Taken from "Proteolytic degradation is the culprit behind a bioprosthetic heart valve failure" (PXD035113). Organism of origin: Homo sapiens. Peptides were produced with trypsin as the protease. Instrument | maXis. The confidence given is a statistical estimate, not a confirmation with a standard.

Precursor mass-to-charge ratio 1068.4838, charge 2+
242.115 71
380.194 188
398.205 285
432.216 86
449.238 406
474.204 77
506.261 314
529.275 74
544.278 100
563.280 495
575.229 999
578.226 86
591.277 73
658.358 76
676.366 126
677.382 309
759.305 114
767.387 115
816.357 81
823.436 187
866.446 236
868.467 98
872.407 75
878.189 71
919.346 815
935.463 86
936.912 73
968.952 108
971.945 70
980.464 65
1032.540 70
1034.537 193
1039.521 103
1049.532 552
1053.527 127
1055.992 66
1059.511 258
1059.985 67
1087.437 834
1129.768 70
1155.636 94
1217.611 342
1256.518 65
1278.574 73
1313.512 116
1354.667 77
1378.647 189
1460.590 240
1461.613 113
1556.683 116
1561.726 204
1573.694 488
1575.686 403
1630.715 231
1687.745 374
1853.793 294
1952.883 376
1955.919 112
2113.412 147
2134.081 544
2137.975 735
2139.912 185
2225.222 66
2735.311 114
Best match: YGPPC(+57.02)PSC(+57.02)PAPEFLGGPSVF [0.90]
PTMs: carbamidomethylation on C5 and carbamidomethylation on C8; Theoretical neutral mass: 2134.9492 Da; Explained intensity: 56%; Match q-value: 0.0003; From protein: Immunoglobulin heavy constant gamma 4 (IGHG4, P01861); Residues: 102-121; Measured neutral mass: 2134.953 Da; Cleavage: one end was not made by the enzyme
Fragment assignments:
242.12: internal-GPS
449.24: y4
506.26: y5
544.28: internal-PEFLG
563.28: y6
575.23: b5
658.36: y7-H2O
676.37: y7
759.31: b7
823.44: y8
919.35: b8
1049.53: y10
1059.99: prec-NH3++
1087.44: b10
1217.61: y12
1313.51: b12
1460.59: b13
1561.73: y15
1573.69: b14
1630.72: b15
1687.75: b16
1853.79: b18-H2O
1952.88: b19-H2O